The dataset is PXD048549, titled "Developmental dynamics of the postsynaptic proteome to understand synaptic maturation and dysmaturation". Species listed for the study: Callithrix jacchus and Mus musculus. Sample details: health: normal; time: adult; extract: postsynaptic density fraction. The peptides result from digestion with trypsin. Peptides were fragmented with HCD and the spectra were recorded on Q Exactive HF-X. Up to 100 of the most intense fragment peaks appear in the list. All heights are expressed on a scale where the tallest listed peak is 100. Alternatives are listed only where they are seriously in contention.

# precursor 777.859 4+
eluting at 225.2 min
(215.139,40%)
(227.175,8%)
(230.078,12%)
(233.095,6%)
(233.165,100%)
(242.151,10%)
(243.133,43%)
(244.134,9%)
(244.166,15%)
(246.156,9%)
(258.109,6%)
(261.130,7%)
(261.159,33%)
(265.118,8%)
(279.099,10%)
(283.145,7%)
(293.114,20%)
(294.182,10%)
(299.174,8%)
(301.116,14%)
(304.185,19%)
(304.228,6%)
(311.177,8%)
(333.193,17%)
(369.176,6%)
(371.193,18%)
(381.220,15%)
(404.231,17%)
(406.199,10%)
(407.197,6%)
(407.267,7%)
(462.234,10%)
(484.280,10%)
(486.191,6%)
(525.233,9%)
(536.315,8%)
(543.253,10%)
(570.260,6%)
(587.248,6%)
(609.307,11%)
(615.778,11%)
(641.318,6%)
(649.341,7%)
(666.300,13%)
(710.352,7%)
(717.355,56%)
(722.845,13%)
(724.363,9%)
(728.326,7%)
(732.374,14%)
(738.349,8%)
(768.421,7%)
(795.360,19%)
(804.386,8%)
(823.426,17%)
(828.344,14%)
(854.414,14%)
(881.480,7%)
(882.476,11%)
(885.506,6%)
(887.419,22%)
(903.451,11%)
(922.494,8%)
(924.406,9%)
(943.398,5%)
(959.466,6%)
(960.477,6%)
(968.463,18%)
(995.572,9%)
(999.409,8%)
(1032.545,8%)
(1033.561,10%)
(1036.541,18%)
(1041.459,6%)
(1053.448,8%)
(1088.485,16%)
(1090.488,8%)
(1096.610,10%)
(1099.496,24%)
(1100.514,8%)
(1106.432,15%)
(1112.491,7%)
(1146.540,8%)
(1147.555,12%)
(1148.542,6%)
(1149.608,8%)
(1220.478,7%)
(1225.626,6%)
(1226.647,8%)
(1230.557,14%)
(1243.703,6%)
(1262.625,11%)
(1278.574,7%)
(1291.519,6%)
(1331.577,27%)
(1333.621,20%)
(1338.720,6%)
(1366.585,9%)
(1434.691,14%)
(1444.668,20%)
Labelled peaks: 233.165 = a2 | 261.159 = b2 | 299.174 = int NAI | 301.116 = int DNA | 333.193 = y2 | 404.231 = y3 | 407.197 = b6-NH3^2+ | 570.260 = int YDKY | 615.778 = y10^2+ | 649.341 = b5-H2O | 666.300 = y11^2+ | 717.355 = y6 | 722.845 = y12^2+ | 854.414 = y7 | 959.466 = b7 | 960.477 = b7 iso1 | 968.463 = y8 | 1088.485 = b8 | 1099.496 = y9 | 1230.557 = y10 | 1331.577 = y11 | 1366.585 = b10 | 1444.668 = y12
Matches:
* FLYDKYEEYDNAIITMMNHPTDAWK (firm, 99%)
Modifications: none
Formula: C142H202N32O43S2
Theoretical neutral mass: 3107.4045 Da
Explained intensity: 36%
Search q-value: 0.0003
Neutral mass: 3107.407 Da
Cleavage: one end was not made by the enzyme